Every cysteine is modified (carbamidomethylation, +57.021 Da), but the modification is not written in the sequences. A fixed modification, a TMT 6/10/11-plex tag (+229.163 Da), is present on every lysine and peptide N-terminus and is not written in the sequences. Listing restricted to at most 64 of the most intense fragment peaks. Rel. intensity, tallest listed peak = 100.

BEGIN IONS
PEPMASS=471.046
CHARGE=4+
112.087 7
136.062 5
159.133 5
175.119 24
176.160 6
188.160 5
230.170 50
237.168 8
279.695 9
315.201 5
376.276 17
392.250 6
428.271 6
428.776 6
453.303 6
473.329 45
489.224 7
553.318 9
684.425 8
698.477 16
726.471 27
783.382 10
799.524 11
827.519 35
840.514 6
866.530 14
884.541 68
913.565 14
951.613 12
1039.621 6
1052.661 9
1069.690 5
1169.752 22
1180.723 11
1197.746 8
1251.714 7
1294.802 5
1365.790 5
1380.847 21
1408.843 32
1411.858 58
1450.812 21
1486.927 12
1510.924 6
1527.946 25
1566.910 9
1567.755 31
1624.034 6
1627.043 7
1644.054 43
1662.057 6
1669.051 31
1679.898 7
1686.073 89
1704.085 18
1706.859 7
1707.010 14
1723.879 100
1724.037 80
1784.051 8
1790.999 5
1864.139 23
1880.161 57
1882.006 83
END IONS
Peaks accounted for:
* 376.276 = y1+ +K
* 473.329 = y2+ +P
* 237.168 = y2++
* 684.425 = y4+ +PN
* 1069.690 = b5+
* 1197.746 = b6+ +Q
* 1294.802 = b7+ +P
* 1408.843 = b8+ +N
* 951.613 = b4-NH3+
* 1052.661 = b5-NH3+
* 1180.723 = b6-NH3+
* 1169.752 = a6+
* 1380.847 = a8+
* 112.087 = imm R-NH3
* 230.170 = tag ion
Interpretation: QRPKTQPNPK (0.90)
Chemical formula: C75[13C]12H148N21[15N]3O21
Calculated mass: 1880.1565 Da
Matched intensity: 20%
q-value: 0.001
Protein match: Zinc finger protein 512 (ZNF512, Q96ME7)
Organism: Homo sapiens

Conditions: Sample species: Homo sapiens. Sample conditions: strain: SPC2 induced pluripotent stem cell line; material: iPSC-derived alveolar epithelial type 2 cells; time: day 113 of differentiation; medium: CK+DCI medium, 3D Matrigel alveolospheres. Protease: trypsin. Acquired on Q Exactive HF-X. Where isotope peaks gave a fragment's charge, it was converted to its singly charged m/z.